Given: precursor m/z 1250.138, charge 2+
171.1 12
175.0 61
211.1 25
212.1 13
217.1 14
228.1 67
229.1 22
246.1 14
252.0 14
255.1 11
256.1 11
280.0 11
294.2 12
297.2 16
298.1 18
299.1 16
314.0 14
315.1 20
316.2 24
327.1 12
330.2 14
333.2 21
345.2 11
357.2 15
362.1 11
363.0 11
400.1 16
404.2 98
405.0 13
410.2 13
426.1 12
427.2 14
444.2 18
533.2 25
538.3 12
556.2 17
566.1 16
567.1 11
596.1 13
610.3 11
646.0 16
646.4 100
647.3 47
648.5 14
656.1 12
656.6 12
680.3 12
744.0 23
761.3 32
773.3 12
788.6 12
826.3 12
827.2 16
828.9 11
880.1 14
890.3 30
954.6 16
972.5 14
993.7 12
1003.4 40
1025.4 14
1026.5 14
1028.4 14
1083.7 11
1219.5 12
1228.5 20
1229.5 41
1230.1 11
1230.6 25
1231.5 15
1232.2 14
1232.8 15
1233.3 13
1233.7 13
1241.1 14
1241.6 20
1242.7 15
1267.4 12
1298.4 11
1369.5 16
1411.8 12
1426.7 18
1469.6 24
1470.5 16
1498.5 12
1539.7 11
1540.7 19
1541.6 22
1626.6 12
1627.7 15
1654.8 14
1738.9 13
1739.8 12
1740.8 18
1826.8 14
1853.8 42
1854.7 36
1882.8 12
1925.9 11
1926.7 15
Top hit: VQSELGQSLATRPELEDIEASAR 99%
Monoisotopic mass: 2498.2613 Da | Intensity explained: 50% | Source protein: Magnesium transport protein CorA (corA, P0ABI6) | Organism: Escherichia coli | Precursor neutral mass: 2498.261 Da | Residues the ladder does not order: V1-S3, L5-A10, T11-R12, P13-E14
Annotation: {"175.0": "y1 +R", "246.1": "y2 +A", "333.2": "y3 +S", "404.2": "y4 +A", "533.2": "y5 +E", "646.4": "y6 +I", "761.3": "y7 +D", "890.3": "y8 +E", "1003.4": "y9 +L", "1229.5": "y11 +PE", "744.0": "y13++ +TR", "315.1": "b3 +VQS", "444.2": "b4 +E", "1738.9": "b16", "1853.8": "b17 +D", "1469.6": "y13-NH3", "1539.7": "y14-H2O", "1540.7": "y14-NH3", "1740.8": "y16-NH3", "1925.9": "y18-NH3", "211.1": "b2-NH3", "297.2": "b3-H2O", "298.1": "b3-NH3", "426.1": "b4-H2O", "427.2": "b4-NH3", "228.1": "b2 or y2-H2O", "1241.1": "parent-H2O++", "647.3": "y6 iso1", "1470.5": "y13-NH3 iso1", "1541.6": "y14-NH3 iso1", "1739.8": "b16 iso1", "1854.7": "b17 iso1"}

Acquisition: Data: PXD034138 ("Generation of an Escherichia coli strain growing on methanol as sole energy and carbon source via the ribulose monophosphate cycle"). Taxonomy: Escherichia coli. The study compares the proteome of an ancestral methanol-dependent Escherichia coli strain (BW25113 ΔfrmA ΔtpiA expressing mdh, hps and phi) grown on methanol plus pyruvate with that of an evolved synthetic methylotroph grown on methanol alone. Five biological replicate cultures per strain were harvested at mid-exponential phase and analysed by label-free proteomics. Sample details: material: cells. Digest: trypsin. Which instrument? Orbitrap Fusion Lumos. Fragment masses are of low resolution, good to about 0.5 m/z.